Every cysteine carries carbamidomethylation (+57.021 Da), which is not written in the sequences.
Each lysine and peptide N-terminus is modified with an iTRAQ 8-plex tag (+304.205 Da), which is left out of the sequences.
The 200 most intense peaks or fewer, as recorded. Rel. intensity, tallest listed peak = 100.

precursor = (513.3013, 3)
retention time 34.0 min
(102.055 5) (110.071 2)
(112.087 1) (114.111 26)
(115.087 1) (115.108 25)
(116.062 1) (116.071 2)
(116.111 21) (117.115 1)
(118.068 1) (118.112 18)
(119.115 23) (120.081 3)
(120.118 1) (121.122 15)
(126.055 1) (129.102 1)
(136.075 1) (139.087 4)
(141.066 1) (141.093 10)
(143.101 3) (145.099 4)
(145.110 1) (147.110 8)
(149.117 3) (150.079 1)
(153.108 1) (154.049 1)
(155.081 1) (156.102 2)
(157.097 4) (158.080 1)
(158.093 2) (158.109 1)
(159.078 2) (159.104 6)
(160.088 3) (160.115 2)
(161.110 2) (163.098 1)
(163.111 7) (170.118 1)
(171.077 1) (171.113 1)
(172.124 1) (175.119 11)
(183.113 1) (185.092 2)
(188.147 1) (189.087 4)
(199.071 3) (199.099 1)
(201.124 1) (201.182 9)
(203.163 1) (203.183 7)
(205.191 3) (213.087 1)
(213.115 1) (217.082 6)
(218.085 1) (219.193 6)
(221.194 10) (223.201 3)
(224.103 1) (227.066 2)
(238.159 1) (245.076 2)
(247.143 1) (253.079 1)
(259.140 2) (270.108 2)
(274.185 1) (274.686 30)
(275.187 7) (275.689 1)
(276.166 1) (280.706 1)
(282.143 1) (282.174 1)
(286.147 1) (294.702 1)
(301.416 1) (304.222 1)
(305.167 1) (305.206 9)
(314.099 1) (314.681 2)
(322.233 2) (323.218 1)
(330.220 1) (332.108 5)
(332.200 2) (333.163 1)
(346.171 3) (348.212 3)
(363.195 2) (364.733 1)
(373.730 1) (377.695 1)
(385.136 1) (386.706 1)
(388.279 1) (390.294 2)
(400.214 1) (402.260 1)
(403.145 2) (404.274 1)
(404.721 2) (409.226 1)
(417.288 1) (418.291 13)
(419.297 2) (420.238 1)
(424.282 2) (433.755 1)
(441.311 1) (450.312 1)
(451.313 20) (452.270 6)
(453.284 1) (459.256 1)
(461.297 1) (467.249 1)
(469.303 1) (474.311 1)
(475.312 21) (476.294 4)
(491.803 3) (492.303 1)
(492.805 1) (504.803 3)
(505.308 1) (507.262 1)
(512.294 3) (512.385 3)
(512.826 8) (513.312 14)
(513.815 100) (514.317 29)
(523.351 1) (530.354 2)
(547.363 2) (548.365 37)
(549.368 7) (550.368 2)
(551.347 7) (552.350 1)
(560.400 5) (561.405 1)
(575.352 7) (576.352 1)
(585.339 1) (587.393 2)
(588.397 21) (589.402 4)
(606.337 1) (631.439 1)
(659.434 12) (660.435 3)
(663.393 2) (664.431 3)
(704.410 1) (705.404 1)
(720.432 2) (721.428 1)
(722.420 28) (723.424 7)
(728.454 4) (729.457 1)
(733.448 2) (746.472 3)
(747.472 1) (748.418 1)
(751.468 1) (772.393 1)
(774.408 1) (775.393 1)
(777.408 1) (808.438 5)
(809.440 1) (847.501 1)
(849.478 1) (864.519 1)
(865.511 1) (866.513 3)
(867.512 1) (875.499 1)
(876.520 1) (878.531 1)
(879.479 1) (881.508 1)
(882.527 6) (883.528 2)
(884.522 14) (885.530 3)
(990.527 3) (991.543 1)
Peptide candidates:
- LGLASEDPK, 90%
Error: -9.9 ppm
Share of listed intensity explained: 40%
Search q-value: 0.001
Observed mass: 1536.882 Da
Stretches of unproven order: none
Ion assignments:
mz,ion
102.055,imm(E)
114.111,reporter
115.108,reporter
116.111,reporter
117.115,reporter
118.112,reporter
119.115,reporter
120.118,reporter
121.122,reporter
274.686,y2++
275.187,y2++ 13C
275.689,y2++ 13C2
332.108,internal SED
332.200,y3++
390.294,a1
403.145,internal ASED
418.291,b1
419.297,b1 13C
451.313,y1
467.249,y6-NH3++
475.312,b2
530.354,y2-H2O
548.365,y2
549.368,y2 13C
550.368,y2 13C2
560.400,a3
561.405,a3 13C
588.397,b3
589.402,b3 13C
631.439,a4
659.434,b4
660.435,b4 13C
663.393,y3
728.454,b5-H2O
729.457,b5-H2O 13C
746.472,b5
747.472,b5 13C
775.393,y4-NH3
875.499,b6
879.479,y5
990.527,b7

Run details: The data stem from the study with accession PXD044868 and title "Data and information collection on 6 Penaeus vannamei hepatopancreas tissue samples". Taxon: Penaeus vannamei. The protein sample was treated with trypsin for digestion. Measured on Q Exactive HF.